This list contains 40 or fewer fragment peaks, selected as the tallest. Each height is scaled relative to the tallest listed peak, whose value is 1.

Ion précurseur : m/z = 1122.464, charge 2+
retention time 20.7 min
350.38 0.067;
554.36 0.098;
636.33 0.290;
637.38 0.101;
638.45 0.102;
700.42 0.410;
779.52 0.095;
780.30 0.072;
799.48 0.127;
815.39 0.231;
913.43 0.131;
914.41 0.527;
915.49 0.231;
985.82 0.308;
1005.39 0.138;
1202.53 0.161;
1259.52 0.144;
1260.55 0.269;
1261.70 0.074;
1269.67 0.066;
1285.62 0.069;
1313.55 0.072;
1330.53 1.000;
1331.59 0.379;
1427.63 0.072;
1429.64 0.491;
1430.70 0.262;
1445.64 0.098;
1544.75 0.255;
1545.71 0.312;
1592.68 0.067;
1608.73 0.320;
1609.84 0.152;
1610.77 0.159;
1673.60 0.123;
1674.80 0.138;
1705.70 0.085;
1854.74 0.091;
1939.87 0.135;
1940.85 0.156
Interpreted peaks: y5-NH3 at 554.36, b3 at 636.33, b3 iso1 at 637.38, y6 at 700.42, b4 at 799.48, y7 at 815.39, y8-NH3 at 913.43, b5 at 914.41, b5 iso1 at 915.49, y11 at 1202.53, y12 at 1259.52, y13-NH3 at 1313.55, y13 at 1330.53, y13 iso1 at 1331.59, y14-H2O at 1427.63, b11 at 1429.64, b11 iso1 at 1430.70, y14 at 1445.64, b12 at 1544.75, y15 at 1608.73, y15 iso1 at 1609.84, b13 at 1673.60, b13 iso1 at 1674.80, y16-H2O at 1705.70
Best hit: (itraq8)-SEDYDAGGSQDDEGSHDR (prob. 90%)
Elemental formula: C81[13C]7H130N27[15N]O41
Bond coverage: 8 of 17
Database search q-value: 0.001
Observed mass: 2242.913 Da
Order not shown by the fragments: S1-D3, G8-D11, G14-R18

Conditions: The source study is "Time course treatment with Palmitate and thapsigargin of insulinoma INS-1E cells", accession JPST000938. Source organism: Rattus rattus. Sample details: material: INS-1E insulinoma cells; strain: INS-1E. Proteins were subjected to digestion with trypsin. For these measurements the instrument was LTQ Orbitrap Velos and fragmentation was done by CID. Fragment tolerance: 0.5 m/z.